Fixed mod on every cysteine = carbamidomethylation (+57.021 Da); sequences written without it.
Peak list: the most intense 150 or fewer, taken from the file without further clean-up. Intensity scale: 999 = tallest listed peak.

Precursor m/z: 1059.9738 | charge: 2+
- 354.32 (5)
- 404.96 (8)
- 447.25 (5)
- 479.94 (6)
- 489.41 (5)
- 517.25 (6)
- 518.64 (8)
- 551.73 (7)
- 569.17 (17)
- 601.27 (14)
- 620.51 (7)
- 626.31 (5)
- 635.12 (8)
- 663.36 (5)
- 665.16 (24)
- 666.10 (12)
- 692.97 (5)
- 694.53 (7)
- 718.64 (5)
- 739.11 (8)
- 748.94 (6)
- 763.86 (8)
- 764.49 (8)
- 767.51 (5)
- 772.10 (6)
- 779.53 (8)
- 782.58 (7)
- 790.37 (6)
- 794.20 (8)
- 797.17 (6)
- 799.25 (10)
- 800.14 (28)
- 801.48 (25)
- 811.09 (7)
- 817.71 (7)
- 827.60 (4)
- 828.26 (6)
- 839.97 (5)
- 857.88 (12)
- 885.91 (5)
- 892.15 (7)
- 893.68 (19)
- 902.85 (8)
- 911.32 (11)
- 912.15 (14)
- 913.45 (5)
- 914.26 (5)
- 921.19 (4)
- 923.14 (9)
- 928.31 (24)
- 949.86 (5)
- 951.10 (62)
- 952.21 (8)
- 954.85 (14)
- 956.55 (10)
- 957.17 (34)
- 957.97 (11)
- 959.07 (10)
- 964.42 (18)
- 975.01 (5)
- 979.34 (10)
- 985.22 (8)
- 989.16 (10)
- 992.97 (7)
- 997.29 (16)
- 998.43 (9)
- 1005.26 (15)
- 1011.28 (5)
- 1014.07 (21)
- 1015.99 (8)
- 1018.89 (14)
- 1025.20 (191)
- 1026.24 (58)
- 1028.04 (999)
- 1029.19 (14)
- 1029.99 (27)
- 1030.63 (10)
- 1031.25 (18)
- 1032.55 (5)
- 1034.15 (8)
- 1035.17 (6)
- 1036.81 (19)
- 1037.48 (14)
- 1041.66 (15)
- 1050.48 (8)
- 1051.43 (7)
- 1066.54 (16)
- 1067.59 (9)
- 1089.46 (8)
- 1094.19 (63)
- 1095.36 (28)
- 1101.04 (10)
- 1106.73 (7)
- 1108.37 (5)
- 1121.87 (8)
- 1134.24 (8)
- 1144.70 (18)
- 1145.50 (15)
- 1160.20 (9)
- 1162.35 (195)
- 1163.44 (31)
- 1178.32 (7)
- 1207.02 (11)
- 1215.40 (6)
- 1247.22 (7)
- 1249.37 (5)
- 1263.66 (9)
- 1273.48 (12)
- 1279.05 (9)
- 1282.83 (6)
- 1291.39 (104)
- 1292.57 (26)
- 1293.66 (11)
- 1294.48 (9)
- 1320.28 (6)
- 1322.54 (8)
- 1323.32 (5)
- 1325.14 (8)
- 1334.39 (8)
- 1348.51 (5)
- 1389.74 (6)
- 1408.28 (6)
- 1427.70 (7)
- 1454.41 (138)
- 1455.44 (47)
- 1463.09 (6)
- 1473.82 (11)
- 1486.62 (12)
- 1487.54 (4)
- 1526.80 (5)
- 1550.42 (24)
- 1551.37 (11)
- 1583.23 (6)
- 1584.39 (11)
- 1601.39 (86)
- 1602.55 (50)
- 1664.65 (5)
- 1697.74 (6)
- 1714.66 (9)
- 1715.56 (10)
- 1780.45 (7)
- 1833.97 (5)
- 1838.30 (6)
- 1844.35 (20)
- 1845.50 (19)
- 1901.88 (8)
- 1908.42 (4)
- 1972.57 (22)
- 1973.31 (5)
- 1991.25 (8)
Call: AM(ox)WLFYEHPES(fo)DFFGAK (confidence 85%)
Molecular formula: C101H131N21O28S
Error: +6.5 ppm
Explained intensity: 36%
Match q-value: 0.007
Protein: Aldehyde-alcohol dehydrogenase (C8U37_1337, A0A2T5I843)
Organism: Trichococcus patagoniensis
Labelled peaks: 665.16: b5 | 800.14: a6 | 801.48: y13²⁺ | 928.31: y8 | 957.17: b7 | 1025.20: y9 | 1026.24: y9 M+1 | 1094.19: b8 | 1095.36: b8 M+1 | 1162.35: y10 | 1163.44: y10 M+1 | 1291.39: y11 | 1292.57: y11 M+1 | 1454.41: y12 | 1455.44: y12 M+1 | 1550.42: b12 | 1551.37: b12 M+1 | 1601.39: y13 | 1602.55: y13 M+1 | 1972.57: b16

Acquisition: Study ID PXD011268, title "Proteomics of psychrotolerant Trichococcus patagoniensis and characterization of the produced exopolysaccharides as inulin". In terms of species, the sample is from Trichococcus patagoniensis. Sample details: strain: DSM 18806T; material: cells; treatment: growth at 30 °C; extract: French press lysate, in-gel tryptic digest; fraction: gel slice a. Cleavage enzyme: trypsin. The fragmentation method was CID, and the measurements were made on LTQ Orbitrap. MS2 resolution: low (0.5 m/z tolerance).